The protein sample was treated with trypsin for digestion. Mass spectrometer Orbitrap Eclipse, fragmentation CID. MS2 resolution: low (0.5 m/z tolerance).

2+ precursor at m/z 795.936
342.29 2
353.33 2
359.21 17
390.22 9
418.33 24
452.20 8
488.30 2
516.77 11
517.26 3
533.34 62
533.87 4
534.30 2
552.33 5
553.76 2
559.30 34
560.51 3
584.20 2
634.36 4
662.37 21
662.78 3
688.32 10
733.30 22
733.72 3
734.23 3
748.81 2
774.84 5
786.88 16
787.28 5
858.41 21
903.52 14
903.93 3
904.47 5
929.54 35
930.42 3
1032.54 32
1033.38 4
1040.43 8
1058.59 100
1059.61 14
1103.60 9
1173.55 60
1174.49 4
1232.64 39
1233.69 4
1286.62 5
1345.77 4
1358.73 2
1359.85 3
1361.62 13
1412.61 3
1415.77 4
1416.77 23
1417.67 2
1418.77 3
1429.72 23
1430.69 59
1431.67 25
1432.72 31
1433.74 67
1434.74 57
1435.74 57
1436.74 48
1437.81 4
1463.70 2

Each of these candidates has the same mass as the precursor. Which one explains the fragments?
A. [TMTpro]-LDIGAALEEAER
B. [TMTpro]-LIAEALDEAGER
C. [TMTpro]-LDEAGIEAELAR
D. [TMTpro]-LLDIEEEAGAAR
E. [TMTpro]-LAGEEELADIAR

C - [TMTpro]-LDEAGIEAELAR.

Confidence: 99%
Peak identities: {"359.21": "y3", "488.30": "y4", "559.30": "y5", "688.32": "y6", "858.41": "y8", "929.54": "y9", "1058.59": "y10", "1173.55": "y11", "418.33": "b1", "533.34": "b2", "662.37": "b3", "733.30": "b4", "903.52": "b6", "1032.54": "b7", "1103.60": "b8", "1232.64": "b9", "1345.77": "b10", "1416.77": "b11", "342.29": "y3-NH3", "390.22": "a1", "634.36": "a3", "786.88": "precursor-H2O^2", "930.42": "y9 M+1", "1033.38": "b7 M+1", "1059.61": "y10 M+1", "1174.49": "y11 M+1", "1233.69": "b9 M+1", "1417.67": "b11 M+1"}